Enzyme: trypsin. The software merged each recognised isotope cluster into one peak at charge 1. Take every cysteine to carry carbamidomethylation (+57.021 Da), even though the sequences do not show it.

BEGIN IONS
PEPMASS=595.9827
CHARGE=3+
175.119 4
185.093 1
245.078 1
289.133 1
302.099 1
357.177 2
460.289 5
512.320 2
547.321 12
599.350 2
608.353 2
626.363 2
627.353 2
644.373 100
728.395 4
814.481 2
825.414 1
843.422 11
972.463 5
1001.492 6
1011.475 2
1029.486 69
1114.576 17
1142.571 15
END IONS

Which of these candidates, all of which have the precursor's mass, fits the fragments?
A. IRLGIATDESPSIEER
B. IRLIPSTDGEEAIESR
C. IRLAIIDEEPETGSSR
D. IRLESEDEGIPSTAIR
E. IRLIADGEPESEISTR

Final answer: D, IRLESEDEGIPSTAIR.

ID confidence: 0.99
Fragment assignments: y6 (644.373), b9 (1029.486), a10 (1114.576), b10 (1142.571), y5 (547.321), b7 (843.422), a9 (1001.492), b8 (972.463), y4 (460.289), y1 (175.119), b6 (728.395), y8 (814.481), b4 (512.320), b9-H2O (1011.475), y6-H2O (626.363), y6-NH3 (627.353), b5 (599.350), int(PSTA) (357.177), int(ED) (245.078), b7-H2O (825.414), int(PS) (185.093), int(DEG) (302.099)